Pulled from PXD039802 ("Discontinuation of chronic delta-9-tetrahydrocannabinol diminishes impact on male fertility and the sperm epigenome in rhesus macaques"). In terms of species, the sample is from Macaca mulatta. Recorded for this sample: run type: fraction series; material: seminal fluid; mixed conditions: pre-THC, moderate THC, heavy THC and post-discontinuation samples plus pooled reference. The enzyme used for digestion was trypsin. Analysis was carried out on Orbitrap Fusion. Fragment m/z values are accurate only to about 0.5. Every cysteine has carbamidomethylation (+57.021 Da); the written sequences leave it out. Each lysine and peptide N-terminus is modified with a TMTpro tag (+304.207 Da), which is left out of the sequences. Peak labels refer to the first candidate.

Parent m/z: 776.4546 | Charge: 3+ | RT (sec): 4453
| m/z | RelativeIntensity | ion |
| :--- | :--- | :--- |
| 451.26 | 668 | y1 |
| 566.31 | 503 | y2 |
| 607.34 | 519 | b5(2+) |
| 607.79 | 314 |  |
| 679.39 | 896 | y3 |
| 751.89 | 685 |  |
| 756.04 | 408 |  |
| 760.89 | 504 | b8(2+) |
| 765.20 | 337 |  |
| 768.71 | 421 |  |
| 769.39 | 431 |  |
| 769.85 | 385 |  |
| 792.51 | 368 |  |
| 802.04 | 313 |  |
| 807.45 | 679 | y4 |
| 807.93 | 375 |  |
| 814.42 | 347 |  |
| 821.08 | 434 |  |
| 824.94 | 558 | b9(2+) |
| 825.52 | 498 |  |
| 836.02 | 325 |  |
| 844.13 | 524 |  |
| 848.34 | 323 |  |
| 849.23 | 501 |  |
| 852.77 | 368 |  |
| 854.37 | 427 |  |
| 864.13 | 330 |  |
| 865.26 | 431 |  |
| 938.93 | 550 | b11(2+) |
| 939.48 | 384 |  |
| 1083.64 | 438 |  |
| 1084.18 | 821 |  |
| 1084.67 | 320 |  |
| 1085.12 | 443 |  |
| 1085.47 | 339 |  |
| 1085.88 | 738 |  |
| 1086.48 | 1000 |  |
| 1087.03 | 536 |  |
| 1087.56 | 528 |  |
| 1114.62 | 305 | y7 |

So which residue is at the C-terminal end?
K = lysine.

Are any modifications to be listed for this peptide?
No, there is none to report.

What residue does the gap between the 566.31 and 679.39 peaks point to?
The peaks are 113.08 apart, matching leucine or isoleucine (L/I) with residue mass 113.08.

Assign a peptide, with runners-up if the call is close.
KFSIEGSYQLDK (99%)

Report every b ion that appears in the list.
b5, b8, b9 and b11.

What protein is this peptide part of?
Serpin family A member 5 (SERPINA5, A0A5F8AF89), residues 408 to 419; number of other genes with the same peptide: 2.